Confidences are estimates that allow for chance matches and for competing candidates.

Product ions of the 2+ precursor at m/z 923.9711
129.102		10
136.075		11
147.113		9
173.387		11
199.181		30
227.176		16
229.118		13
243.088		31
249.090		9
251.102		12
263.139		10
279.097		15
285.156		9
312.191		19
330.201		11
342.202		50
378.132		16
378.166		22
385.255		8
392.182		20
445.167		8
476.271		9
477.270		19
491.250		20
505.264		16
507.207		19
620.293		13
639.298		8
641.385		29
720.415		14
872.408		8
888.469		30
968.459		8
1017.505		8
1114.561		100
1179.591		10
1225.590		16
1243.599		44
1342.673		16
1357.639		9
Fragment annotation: 147.113 -> y1 | 476.271 -> y4 | 888.469 -> y8 | 1017.505 -> y9 | 1114.561 -> y10 | 1243.599 -> y11 | 1342.673 -> y12 | 227.176 -> b2 | 342.202 -> b3 | 505.264 -> b4 | 129.102 -> y1-H2O | 1225.590 -> y11-H2O | 199.181 -> a2 | 477.270 -> a4 | 229.118 -> internal ID | 251.102 -> internal DY-CO | 263.139 -> internal YV | 279.097 -> internal DY | 378.166 -> internal DYV | 392.182 -> internal IDY | 491.250 -> internal IDYV | 507.207 -> internal DYVE | 639.298 -> internal PEPSVE | 136.075 -> immonium Y
Proposed peptide: IIDYVEPEPSVETVEK
Assignment confidence: 99%
Elemental formula: C83H131N17O30 | Measured neutral mass: 1845.928 Da

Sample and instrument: Experimental condition: organism: human gut microbiota; material: fecal microbes (stool). Enzyme: trypsin. Peptides were fragmented with HCD and the spectra were recorded on Orbitrap Fusion.